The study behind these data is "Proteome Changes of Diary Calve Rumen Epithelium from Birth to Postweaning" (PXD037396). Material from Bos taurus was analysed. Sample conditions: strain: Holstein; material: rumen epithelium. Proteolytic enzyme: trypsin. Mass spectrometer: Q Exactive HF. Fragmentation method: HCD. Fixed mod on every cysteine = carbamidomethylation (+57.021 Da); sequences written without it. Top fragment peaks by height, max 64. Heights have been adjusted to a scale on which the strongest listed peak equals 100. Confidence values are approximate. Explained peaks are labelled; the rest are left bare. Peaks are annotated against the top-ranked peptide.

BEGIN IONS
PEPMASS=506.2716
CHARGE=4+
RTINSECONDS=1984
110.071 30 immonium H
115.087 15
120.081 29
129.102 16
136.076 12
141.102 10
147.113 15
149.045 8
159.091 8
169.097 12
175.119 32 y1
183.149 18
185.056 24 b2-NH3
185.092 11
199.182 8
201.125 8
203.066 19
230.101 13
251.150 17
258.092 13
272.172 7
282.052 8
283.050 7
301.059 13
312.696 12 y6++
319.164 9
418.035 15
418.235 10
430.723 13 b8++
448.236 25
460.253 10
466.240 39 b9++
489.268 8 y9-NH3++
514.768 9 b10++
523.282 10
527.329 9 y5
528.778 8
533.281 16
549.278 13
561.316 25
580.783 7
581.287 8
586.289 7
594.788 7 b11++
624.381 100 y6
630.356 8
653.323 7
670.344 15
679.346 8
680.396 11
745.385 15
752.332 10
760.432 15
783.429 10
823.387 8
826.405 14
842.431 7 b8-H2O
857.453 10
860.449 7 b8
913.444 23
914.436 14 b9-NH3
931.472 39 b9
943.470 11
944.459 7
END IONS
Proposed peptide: NSAHHISLAPCPLPAAPLR [good]
Theoretical neutral mass: 2021.0629 Da
Intensity explained: 37%
Bonds covered: 7 of 18
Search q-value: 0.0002
Source protein: A-kinase anchoring protein 1 (AKAP1, E1BMU6)
Position in protein: 394-412
Order not shown by the fragments: N1-L8, P12-L13, A15-L18